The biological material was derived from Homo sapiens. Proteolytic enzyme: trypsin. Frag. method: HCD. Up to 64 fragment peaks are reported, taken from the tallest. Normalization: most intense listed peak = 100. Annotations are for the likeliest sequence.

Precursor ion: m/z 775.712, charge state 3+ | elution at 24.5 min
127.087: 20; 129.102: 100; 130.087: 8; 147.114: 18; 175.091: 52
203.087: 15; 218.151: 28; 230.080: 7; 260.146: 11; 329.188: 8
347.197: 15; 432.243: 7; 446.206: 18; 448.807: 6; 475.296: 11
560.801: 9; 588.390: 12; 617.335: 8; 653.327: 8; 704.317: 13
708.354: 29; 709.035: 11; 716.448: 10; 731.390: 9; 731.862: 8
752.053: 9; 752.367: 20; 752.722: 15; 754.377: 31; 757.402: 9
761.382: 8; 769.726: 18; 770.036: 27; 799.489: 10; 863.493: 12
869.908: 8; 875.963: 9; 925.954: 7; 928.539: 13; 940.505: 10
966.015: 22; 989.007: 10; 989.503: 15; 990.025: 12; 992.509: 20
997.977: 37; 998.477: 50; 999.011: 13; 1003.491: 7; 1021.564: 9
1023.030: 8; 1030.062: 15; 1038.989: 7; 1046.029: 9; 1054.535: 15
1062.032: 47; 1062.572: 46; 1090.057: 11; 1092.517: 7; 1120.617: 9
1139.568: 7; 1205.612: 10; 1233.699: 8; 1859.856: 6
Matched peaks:
129.102	y1-H2O
130.087	y1-NH3
147.114	y1
175.091	a2
203.087	b2
218.151	y2
329.188	y3-H2O
347.197	y3
432.243	y7²⁺
446.206	b4
475.296	y4
560.801	y9²⁺
617.335	y10²⁺
708.354	y17³⁺
716.448	y6
769.726	parent-H2O³⁺
770.036	parent-NH3³⁺
875.963	y14²⁺
992.509	y8
997.977	y16²⁺
998.477	y16²⁺ iso1
1062.032	y17²⁺
Ranked matches:
* AMKDEEKMEIQEM[Oxidation]QLKEAK | toss-up, 50%
* AMKDEEKMELQEM[Oxidation]QLKEAK | toss-up, 50%